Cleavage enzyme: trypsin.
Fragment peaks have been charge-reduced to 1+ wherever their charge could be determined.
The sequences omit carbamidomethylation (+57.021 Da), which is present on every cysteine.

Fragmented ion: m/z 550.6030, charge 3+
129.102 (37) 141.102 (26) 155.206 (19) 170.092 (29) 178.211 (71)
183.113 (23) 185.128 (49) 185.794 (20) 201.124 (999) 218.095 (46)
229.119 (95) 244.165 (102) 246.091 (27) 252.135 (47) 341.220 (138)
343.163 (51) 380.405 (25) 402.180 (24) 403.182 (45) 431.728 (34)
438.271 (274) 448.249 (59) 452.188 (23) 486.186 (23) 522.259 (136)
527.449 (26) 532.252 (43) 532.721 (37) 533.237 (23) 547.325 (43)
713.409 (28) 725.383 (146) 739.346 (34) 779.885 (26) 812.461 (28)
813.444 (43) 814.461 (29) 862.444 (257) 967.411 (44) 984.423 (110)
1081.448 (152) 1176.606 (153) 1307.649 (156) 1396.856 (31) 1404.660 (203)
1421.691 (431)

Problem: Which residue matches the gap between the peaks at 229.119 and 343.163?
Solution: The spacing of 114.044 matches asparagine (N), whose residue mass is 114.043.

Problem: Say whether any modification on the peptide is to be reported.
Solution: Nope.

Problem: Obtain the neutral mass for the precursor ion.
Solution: 1648.787 Da [(m/z − 1.00728) × 3].

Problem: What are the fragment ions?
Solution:
244.165: y2
341.220: y3
438.271: y4
725.383: y7
862.444: y8
431.728: y8 2+
1176.606: y11
1307.649: y12
1421.691: y13
229.119: b2
343.163: b3
129.102: y1-H2O
1404.660: y13-NH3
201.124: a2
218.095: NM-CO internal
246.091: NM internal

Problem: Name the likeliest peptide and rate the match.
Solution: DINMSNIHSEAPPPK
How sure: very strong, 99%

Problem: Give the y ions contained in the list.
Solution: y2, y3, y4, y7, y8, y11, y12 and y13.

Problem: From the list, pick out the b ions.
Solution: b2 and b3.

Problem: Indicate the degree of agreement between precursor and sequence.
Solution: theoretical_mz=550.6032; error=-0.4 ppm.

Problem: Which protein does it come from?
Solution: Epidermal growth factor receptor substrate 15-like 1 isoform X1 (LOC118265712, A0A9R0EUR6, Spodoptera frugiperda), residues 87 to 101 (not unique: other genes encoding it, 1).